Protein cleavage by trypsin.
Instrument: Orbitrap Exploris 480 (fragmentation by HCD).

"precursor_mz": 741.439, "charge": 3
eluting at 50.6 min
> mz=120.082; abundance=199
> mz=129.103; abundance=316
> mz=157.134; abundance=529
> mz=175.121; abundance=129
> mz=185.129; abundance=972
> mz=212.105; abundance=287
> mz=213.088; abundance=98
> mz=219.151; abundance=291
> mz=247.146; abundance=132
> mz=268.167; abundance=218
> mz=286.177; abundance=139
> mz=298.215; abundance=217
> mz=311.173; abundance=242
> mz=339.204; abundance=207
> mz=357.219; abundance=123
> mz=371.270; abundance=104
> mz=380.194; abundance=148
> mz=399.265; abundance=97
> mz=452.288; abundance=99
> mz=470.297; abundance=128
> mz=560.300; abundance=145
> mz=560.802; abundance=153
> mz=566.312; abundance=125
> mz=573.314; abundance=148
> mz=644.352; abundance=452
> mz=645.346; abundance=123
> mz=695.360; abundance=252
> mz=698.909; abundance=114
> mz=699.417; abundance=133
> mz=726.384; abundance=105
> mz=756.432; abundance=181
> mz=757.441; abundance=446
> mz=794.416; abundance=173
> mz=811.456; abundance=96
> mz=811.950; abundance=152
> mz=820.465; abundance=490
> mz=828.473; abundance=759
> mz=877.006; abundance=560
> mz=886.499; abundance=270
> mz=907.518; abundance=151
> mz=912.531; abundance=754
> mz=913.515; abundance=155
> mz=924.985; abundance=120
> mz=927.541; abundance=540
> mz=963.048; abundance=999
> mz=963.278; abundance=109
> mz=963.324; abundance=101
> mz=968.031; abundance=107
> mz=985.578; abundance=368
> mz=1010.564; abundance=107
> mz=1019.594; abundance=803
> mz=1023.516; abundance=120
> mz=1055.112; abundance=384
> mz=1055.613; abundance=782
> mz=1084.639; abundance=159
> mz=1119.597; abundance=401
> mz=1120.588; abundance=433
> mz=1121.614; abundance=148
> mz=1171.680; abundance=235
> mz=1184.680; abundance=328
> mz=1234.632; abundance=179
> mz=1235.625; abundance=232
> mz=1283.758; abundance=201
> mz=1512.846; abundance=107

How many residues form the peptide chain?
It contains 21 residues.

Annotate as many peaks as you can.
157.134: a2
175.121: y1
185.129: b2
268.167: internal ALT-H2O
286.177: internal ALT
298.215: b3
371.270: a4
399.265: b4
452.288: b5-H2O
470.297: b5
573.314: y5
644.352: y6
756.432: y14++
757.441: y7
811.456: y8-NH3
811.950: y15-NH3++
820.465: y15++
828.473: y8
877.006: y16++
912.531: y17++
927.541: y9
963.048: y18++
1019.594: y19++
1055.112: y20++
1055.613: y20++ M+1
1184.680: y11
1283.758: y12

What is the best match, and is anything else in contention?
1. IALTAIQDLVEKVALAQNGVR (confidence 99%)

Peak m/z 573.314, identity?
The identity of the m/z 573.314 peak is y5: the last 5 residues (QNGVR), charge 1+.

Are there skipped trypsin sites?
The peptide has 1, after K12.

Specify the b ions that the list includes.
b2, b3, b4 and b5.

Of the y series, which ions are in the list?
y1, y5, y6, y7, y8, y9, y11, y12, y14, y15, y16, y17, y18, y19 and y20.